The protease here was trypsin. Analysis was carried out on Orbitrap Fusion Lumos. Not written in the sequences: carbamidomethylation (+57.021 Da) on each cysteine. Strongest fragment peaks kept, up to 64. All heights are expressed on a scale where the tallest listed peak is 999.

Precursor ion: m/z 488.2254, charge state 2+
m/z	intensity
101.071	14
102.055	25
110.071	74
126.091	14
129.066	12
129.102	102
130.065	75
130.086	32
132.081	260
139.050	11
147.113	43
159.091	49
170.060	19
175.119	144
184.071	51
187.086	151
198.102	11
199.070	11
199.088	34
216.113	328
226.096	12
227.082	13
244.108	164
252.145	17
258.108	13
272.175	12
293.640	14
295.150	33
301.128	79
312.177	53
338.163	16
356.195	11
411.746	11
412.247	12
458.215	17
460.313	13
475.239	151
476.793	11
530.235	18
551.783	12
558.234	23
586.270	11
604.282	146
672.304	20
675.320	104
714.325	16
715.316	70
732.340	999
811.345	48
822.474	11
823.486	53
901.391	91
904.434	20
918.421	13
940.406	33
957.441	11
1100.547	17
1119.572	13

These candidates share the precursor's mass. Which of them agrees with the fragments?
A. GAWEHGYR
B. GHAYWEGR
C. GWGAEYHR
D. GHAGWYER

C = GWGAEYHR. Compare the matched b and y ions: 3 for A, 2 for B, 10 for C and 2 for D.

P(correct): 99%
Peak assignments: [(101.07, "internal GA-CO"), (102.06, "imm E"), (110.07, "imm H"), (129.07, "internal GA"), (159.09, "imm W"), (175.12, "y1+"), (216.11, "a2+"), (226.10, "b2-H2O+"), (244.11, "b2+"), (258.11, "internal GAE"), (293.64, "y4-H2O++"), (295.15, "y2-NH3+"), (301.13, "b3+"), (312.18, "y2+"), (338.16, "y5++"), (458.22, "y3-NH3+"), (475.24, "y3+"), (586.27, "y4-H2O+"), (604.28, "y4+"), (675.32, "y5+"), (714.33, "y6-H2O+"), (715.32, "y6-NH3+"), (732.34, "y6+"), (901.39, "y7-NH3+"), (918.42, "y7+")]